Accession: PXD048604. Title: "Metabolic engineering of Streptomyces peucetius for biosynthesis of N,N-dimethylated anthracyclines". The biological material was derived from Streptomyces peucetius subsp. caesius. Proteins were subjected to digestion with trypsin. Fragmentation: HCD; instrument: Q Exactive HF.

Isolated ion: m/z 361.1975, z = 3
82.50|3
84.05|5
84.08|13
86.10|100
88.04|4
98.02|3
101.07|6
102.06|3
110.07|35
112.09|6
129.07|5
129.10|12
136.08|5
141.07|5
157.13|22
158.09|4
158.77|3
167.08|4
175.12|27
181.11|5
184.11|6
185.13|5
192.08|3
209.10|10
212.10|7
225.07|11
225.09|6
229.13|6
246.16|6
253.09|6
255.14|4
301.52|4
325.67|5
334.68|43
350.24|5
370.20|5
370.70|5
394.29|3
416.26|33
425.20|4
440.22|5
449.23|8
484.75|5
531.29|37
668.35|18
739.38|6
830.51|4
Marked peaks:
| m/z | ion |
|---|---|
| 86.10 | immonium L/I |
| 334.68 | y_6(2+) |
| 531.29 | y_5 |
| 110.07 | immonium H |
| 416.26 | y_4 |
| 175.12 | y_1 |
| 157.13 | a_2 |
| 668.35 | y_6 |
| 209.10 | int(AH) |
| 449.23 | y_9(2+) |
| 253.09 | int(HD) |
| 101.07 | int(AG-CO) |
| 112.09 | immonium R-NH3 |
| 739.38 | y_7 |
| 246.16 | y_2 |
| 229.13 | y_2-NH3 |
| 484.75 | y_10(2+) |
| 370.20 | y_7(2+) |
| 181.11 | int(AH-CO) |
| 185.13 | b_2 |
| 325.67 | y_6-H2O(2+) |
| 440.22 | y_9-H2O(2+) |
| 129.07 | int(AG) |
| 158.09 | y_1-NH3 |
| 88.04 | immonium D |
Assignment: LAGTAHDGIAR
Probability: 99%
Modifications: none
Chemical formula: C45H76N16O15
Precursor error: +2.8 ppm
Matched intensity: 78%
Backbone bonds with an ion: 8 of 10
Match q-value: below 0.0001
Species: Streptomyces peucetius